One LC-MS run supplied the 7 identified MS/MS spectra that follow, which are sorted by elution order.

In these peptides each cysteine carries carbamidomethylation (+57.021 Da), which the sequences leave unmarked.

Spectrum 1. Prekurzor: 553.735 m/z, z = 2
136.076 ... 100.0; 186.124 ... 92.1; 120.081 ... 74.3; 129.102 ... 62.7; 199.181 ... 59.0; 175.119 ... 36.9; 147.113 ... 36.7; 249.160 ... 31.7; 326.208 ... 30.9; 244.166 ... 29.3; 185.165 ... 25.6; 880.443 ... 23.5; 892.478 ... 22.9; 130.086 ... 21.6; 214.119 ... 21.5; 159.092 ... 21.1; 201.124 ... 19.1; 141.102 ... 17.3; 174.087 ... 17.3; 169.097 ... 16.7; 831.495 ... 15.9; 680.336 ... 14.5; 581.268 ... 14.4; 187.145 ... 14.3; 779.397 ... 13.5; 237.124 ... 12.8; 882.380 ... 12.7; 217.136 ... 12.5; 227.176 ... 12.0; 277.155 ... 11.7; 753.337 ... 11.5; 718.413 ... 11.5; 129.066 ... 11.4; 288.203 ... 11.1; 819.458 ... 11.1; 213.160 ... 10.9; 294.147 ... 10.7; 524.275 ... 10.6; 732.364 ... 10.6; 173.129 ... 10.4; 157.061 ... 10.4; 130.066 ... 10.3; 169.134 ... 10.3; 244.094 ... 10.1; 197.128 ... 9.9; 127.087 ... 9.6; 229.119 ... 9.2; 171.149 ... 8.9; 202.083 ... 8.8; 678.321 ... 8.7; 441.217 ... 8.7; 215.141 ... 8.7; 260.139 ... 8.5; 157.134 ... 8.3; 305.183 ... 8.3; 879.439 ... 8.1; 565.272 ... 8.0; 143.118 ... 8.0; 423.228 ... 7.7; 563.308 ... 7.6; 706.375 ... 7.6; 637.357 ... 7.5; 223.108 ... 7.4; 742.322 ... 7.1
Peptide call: NSYDWFM(ox)K - very high, 98%
Matched peaks:
- immonium F, 120.08
- y1-H2O, 129.10
- y1-NH3, 130.09
- immonium Y, 136.08
- y1, 147.11
- immonium W, 159.09
- a2, 174.09
- b2, 202.08
- y2, 294.15
- y3, 441.22
- y5-CH4SO, 678.32
- y5, 742.32

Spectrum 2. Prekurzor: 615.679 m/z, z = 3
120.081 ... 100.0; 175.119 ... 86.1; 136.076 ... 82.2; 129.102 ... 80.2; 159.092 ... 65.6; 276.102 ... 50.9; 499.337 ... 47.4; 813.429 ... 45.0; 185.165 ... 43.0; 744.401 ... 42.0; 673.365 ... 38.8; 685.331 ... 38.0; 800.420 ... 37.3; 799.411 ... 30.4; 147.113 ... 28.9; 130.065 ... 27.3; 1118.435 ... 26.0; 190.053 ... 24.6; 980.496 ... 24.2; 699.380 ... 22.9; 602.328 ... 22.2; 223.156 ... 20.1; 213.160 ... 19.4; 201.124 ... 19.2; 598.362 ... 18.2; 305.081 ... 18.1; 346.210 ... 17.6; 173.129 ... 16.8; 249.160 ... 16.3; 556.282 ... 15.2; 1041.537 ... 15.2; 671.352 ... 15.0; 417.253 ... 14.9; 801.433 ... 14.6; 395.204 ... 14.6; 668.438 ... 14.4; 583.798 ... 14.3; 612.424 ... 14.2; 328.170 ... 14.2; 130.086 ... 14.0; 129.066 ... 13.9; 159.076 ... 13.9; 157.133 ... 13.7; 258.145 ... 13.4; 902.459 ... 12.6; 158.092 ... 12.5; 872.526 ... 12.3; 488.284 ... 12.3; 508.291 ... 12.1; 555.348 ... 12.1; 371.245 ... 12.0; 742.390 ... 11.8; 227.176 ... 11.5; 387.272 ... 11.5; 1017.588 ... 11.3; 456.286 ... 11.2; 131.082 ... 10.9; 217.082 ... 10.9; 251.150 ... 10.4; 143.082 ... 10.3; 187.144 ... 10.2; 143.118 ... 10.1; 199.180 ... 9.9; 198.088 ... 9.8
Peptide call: VLKDVIFGASAAANAAAQK - very high, 99%
Matched peaks:
- immonium F, 120.08
- y1-H2O, 129.10
- y1-NH3, 130.09
- y1, 147.11
- a2, 185.17
- b2, 213.16
- y2-NH3, 258.15
- y3, 346.21
- y4, 417.25
- b4, 456.29
- y5, 488.28
- b5, 555.35
- y6, 602.33
- b6, 668.44
- y7, 673.37
- y8, 744.40
- b8, 872.53
- y10, 902.46

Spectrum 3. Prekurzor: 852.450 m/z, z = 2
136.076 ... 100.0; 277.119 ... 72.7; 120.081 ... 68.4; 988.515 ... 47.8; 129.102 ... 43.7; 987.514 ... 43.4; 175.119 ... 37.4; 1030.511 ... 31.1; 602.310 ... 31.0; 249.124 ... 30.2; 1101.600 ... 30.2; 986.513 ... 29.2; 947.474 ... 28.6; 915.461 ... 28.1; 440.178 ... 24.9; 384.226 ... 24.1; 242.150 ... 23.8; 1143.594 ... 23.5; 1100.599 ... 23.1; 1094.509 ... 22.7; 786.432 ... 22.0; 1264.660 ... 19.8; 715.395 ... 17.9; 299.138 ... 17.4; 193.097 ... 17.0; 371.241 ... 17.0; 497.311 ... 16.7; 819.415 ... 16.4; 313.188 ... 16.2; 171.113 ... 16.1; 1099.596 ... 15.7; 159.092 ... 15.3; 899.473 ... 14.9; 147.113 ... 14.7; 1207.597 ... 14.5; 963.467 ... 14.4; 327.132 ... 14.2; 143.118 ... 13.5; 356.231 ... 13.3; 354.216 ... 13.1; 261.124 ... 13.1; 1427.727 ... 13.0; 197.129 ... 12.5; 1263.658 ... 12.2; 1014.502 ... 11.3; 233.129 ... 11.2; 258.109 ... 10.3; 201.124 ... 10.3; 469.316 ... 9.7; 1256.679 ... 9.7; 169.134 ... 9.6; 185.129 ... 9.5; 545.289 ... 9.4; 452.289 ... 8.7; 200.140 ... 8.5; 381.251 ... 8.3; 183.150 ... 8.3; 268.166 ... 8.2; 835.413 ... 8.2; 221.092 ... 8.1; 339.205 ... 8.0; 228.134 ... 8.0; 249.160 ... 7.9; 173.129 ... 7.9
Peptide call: GLAAALLM(ox)GAGGIQMGTR - high, 85% or GLAAALLMGAGGIQM(ox)GTR - very low, 15%
Positional isomers that this scan does not fully resolve.
Matched peaks, assuming the first:
- a2, 143.12
- b2, 171.11
- y1, 175.12
- b3, 242.15
- b4, 313.19
- a5, 356.23
- b5, 384.23
- a6, 469.32
- b6, 497.31
- y8, 819.42
- y10, 947.47
- y11-CH4SO, 1030.51
- y11, 1094.51
- y12-CH4SO, 1143.59
- y12, 1207.60
- y13-CH4SO, 1256.68

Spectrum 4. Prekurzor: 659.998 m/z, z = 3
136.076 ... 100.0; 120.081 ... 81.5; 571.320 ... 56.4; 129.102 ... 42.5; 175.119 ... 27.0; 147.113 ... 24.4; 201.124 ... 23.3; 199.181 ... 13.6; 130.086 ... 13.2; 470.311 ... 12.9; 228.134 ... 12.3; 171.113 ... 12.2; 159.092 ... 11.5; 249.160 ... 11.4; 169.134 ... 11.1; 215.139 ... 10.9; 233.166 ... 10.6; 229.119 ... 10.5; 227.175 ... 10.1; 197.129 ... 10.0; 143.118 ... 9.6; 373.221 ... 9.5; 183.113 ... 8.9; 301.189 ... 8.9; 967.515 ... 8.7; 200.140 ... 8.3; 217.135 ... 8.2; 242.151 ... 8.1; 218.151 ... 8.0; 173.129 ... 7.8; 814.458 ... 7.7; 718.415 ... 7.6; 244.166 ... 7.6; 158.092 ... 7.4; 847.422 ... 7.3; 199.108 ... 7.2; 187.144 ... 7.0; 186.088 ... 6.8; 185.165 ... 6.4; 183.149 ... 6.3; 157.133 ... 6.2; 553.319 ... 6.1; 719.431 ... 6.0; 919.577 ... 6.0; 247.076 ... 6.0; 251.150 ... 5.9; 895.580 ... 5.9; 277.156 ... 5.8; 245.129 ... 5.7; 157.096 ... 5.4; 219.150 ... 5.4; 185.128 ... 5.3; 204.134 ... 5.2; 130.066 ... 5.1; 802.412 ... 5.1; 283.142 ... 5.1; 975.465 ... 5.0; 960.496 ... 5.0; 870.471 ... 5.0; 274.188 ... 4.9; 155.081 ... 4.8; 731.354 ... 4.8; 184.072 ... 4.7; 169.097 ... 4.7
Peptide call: ILELM(ox)DAVDDYIPTPTR - high, 90%
Matched peaks:
- immonium Y, 136.08
- y1-NH3, 158.09
- y1, 175.12
- a2, 199.18
- b2, 227.18
- y5-H2O²⁺, 277.16
- y3, 373.22
- y5, 571.32
- b7, 802.41

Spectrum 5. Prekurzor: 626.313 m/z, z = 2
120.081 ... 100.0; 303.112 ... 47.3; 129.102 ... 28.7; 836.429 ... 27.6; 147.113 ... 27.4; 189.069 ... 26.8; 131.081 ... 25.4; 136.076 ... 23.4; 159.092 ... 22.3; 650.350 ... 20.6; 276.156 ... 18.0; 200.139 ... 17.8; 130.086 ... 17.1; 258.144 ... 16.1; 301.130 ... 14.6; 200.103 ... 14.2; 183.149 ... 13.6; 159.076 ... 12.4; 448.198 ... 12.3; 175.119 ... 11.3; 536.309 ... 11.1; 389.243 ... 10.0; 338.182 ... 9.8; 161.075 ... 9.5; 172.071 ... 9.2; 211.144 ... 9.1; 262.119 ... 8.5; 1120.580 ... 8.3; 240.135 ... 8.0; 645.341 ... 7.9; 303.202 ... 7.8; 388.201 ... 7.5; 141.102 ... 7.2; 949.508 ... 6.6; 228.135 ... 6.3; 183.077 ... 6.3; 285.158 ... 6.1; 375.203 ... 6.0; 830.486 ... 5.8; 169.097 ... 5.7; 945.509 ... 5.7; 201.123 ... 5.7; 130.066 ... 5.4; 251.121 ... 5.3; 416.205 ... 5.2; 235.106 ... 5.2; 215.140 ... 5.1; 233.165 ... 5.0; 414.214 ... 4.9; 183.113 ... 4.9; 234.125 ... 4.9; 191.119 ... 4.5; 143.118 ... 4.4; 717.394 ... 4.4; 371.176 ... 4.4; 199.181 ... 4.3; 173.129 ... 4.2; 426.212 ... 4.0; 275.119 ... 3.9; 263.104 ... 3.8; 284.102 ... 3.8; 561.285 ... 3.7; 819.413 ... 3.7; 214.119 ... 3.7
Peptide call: MGNLWNFIEK - very high, 99%
Matched peaks:
- immonium F, 120.08
- y1-H2O, 129.10
- y1-NH3, 130.09
- y1, 147.11
- immonium W, 159.09
- a2, 161.08
- internal GN, 172.07
- b2, 189.07
- internal NL-CO, 200.14
- internal NL, 228.14
- internal NF-CO, 234.13
- y2-H2O, 258.14
- internal NF, 262.12
- a3, 275.12
- y2, 276.16
- internal GNL, 285.16
- internal WN, 301.13
- b3, 303.11
- internal NFI, 375.20
- y3, 389.24
- internal NLW, 414.21
- internal WNF, 448.20
- y4, 536.31
- internal LWNF, 561.29
- y5, 650.35
- y6, 836.43
- y7, 949.51
- y9, 1120.58

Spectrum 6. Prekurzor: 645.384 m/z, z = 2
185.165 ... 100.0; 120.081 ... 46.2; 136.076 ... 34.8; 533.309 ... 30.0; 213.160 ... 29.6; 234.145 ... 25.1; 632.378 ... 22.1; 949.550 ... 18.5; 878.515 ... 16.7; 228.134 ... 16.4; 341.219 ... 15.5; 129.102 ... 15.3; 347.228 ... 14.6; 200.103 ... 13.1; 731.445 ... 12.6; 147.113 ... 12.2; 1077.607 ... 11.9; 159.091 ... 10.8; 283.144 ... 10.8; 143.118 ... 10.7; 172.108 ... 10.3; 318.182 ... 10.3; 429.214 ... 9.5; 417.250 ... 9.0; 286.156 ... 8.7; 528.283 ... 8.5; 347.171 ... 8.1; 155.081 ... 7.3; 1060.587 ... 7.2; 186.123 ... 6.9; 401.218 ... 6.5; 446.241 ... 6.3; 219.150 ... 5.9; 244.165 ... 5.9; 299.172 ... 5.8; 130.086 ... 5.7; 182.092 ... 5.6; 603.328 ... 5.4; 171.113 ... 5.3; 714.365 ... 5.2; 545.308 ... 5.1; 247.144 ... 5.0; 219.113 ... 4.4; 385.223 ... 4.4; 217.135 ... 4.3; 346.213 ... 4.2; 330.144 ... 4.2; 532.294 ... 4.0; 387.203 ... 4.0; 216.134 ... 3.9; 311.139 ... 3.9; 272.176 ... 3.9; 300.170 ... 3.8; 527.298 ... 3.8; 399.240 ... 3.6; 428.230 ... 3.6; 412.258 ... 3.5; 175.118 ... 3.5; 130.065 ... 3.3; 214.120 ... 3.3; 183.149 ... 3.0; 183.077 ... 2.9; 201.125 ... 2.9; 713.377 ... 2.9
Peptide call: IVQAFVVWLSK - very high, 99%
Matched peaks:
- immonium F, 120.08
- y1-H2O, 129.10
- y1-NH3, 130.09
- y1, 147.11
- immonium W, 159.09
- internal QA-CO, 172.11
- a2, 185.17
- internal QA, 200.10
- internal LS, 201.13
- b2, 213.16
- y2-H2O, 216.13
- internal AF, 219.11
- internal FV-CO, 219.15
- internal VQ, 228.13
- y2, 234.15
- internal FV, 247.14
- internal WL-CO, 272.18
- internal VW, 286.16
- internal VQA, 299.17
- internal WL, 300.17
- internal AFV, 318.18
- b3, 341.22
- internal FVV, 346.21
- internal QAF, 347.17
- y3, 347.23
- internal VVW, 385.22
- internal WLS, 387.20
- internal VWL, 399.24
- b4, 412.26
- internal AFVV, 417.25
- internal VQAF, 446.24
- internal FVVW, 532.29
- y4, 533.31
- y5, 632.38
- y6, 731.45
- y7, 878.52
- y8, 949.55
- y9-NH3, 1060.59
- y9, 1077.61

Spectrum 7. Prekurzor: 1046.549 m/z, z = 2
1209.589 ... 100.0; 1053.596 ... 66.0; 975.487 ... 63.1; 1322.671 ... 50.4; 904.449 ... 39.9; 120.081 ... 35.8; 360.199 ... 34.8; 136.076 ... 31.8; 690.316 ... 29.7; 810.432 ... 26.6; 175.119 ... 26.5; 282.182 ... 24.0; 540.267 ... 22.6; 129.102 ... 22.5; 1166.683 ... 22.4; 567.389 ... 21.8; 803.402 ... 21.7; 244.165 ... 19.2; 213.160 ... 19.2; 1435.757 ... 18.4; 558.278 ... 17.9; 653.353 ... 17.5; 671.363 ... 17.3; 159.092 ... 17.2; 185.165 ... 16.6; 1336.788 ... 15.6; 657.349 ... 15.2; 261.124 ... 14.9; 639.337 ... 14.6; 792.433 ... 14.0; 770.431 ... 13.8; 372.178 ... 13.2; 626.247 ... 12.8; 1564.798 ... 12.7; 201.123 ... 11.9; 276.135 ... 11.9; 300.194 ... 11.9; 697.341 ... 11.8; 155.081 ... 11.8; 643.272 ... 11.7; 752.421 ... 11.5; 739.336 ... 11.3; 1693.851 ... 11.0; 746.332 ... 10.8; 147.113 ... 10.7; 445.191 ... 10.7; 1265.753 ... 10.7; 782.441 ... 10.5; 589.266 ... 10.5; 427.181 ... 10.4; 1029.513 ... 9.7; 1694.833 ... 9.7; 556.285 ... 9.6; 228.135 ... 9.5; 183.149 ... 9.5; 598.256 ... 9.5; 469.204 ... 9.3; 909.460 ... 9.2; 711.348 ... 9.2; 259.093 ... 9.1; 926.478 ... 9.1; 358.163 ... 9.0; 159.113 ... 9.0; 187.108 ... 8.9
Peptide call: VLSVEELLYAATLTNDNAR - very high, 99%
Matched peaks:
- immonium Y, 136.08
- internal SV-CO, 159.11
- y1, 175.12
- a2, 185.17
- internal SV, 187.11
- internal LS, 201.12
- b2, 213.16
- internal EE, 259.09
- b3-H2O, 282.18
- b3, 300.19
- internal VEE, 358.16
- y3, 360.20
- internal EEL, 372.18
- internal SVEE, 445.19
- y5, 589.27
- b6-H2O, 639.34
- b6, 657.35
- y6, 690.32
- b7-H2O, 752.42
- b7, 770.43
- y7, 803.40
- y8, 904.45
- y9, 975.49
- y11, 1209.59
- y12, 1322.67
- y13, 1435.76
- y14, 1564.80
- y15, 1693.85

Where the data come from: The protease here was trypsin. Instrument: Q Exactive HF; fragmentation: HCD.